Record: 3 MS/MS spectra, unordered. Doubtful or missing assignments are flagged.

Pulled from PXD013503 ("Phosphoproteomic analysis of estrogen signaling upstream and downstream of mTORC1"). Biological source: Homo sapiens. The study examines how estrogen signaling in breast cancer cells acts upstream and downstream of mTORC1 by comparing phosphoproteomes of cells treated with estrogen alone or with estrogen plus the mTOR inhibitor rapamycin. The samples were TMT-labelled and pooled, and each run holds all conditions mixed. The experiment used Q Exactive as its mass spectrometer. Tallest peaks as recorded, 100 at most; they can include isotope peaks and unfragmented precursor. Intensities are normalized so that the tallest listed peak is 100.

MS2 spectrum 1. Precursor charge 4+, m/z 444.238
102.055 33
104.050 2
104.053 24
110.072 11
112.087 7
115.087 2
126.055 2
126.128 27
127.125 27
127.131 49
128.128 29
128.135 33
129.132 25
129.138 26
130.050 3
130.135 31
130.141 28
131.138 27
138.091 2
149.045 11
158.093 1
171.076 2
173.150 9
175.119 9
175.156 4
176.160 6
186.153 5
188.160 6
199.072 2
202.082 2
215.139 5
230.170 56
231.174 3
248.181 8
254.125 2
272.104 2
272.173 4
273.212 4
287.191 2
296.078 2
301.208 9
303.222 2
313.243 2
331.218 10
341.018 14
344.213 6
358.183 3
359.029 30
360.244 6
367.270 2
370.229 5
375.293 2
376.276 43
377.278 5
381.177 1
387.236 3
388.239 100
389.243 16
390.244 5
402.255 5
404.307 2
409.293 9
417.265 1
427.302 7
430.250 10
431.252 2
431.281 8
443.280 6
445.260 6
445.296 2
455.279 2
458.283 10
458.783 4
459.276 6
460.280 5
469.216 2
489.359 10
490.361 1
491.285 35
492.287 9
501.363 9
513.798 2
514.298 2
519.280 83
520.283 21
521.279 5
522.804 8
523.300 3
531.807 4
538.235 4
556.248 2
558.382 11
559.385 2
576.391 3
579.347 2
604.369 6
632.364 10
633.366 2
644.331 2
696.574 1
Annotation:
| m/z | ion |
|---|---|
| 102.055 | imm E |
| 104.053 | imm M |
| 112.087 | imm R-NH3 |
| 126.128 | reporter ion |
| 127.125 | reporter ion |
| 127.131 | reporter ion |
| 128.128 | reporter ion |
| 128.135 | reporter ion |
| 129.132 | reporter ion |
| 129.138 | reporter ion |
| 130.135 | reporter ion |
| 130.141 | reporter ion |
| 131.138 | reporter ion |
| 230.170 | cleaved tag |
| 231.174 | cleaved tag 13C |
| 303.222 | a1 |
| 331.218 | b1 |
| 358.183 | int NRS |
| 360.244 | a2 |
| 370.229 | b2-H2O |
| 376.276 | y1 |
| 377.278 | y1 13C |
| 388.239 | b2 |
| 389.243 | b2 13C |
| 390.244 | b2 13C2 |
| 458.283 | y6-H3PO4(2+) |
| 458.783 | y6-H3PO4(2+) 13C |
| 489.359 | y2 |
| 490.361 | y2 13C |
| 491.285 | a3 |
| 492.287 | a3 13C |
| 519.280 | b3 |
| 520.283 | b3 13C |
| 521.279 | b3 13C2 |
| 522.804 | y7-H3PO4(2+) |
| 523.300 | y7-H3PO4(2+) 13C |
| 558.382 | y3-H2O |
| 559.385 | y3-H2O 13C |
| 576.391 | y3 |
| 579.347 | y8-H3PO4(2+) |
| 604.369 | a4 |
| 632.364 | b4 |
| 633.366 | b4 13C |
Interpretation: (+229.16)-TGMIES(+79.97)NRSIK(+229.16)
Chance of being right: 80%
Other contenders: (+229.16)-TGMIESNRS(+79.97)IK(+229.16) (prob. 15%)
Positional isomers that this scan does not fully resolve.

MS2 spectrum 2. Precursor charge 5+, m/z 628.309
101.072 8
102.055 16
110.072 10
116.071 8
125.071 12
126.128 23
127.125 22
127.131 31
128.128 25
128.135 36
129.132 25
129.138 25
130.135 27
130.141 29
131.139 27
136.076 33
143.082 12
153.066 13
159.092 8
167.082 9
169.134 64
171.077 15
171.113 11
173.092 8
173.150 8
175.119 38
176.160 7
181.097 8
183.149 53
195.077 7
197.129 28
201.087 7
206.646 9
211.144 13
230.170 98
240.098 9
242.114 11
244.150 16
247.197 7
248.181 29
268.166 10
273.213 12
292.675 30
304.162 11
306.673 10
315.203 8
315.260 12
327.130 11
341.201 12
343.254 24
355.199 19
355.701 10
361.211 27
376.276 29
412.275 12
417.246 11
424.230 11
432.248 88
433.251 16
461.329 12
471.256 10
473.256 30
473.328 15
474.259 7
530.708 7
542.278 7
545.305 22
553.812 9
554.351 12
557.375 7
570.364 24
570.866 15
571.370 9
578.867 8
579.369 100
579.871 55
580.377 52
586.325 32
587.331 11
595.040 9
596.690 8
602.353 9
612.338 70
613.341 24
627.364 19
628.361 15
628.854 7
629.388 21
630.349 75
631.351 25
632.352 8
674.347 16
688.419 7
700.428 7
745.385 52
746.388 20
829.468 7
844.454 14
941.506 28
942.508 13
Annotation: none made
Interpretation: none found

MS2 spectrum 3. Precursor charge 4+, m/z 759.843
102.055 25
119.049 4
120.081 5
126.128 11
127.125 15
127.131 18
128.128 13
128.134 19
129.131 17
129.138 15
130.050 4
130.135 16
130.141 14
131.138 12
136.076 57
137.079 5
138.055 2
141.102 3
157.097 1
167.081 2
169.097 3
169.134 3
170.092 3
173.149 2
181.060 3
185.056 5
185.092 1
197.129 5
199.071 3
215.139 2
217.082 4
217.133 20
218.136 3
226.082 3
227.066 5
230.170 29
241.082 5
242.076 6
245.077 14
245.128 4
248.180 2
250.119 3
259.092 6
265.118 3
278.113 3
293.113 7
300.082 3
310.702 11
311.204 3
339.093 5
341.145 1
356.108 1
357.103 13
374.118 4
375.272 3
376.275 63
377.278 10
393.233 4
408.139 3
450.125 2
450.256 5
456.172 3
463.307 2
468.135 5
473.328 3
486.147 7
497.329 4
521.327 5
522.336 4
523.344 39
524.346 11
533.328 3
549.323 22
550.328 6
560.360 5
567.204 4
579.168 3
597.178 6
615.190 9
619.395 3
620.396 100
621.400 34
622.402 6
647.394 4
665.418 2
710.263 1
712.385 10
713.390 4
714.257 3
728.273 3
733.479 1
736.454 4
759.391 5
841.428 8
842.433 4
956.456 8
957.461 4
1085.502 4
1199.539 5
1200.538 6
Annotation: none made
Interpretation: no confident match